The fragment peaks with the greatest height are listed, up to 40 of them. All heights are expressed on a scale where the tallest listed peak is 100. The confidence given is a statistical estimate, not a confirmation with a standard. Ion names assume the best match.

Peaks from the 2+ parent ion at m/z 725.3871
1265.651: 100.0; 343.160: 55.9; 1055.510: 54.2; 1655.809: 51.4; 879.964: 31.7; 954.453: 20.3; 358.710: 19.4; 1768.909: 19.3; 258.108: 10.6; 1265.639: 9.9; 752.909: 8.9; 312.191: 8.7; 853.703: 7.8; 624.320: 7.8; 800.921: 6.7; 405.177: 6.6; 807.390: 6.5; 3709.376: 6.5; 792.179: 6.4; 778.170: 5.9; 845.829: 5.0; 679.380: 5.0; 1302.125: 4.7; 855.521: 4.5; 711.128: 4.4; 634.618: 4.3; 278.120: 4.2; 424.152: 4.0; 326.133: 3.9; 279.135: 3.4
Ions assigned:
- 807.390: y7+
- 954.453: y8+
- 1055.510: y9+
- 1265.639: y11+
- 624.320: y11-H2O++
- 312.191: int PLT
Best match: IAPLTFTAEEVMK
Confidence: 90%
Could also be: none
Mass error: +0.8 ppm | Share of listed intensity explained: 22% | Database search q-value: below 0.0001 | Source protein: Glutamate--ammonia ligase (glnA2, A0A060HLL2) | Protein's organism: Nitrososphaera viennensis | Observed mass: 1448.760 Da

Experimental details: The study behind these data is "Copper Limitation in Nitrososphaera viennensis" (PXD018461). The sample analysed here came from Nitrososphaera viennensis EN76. Sample details: strain: EN76; material: cells; treatment: copper limitation (TETA chelator); time: 13 days; extract: TRIzol protein extract. The peptides come from proteins digested with trypsin. The mass spectrometer used for acquisition was Q Exactive Plus. Charge deconvolution was applied to those fragments whose charge was readable.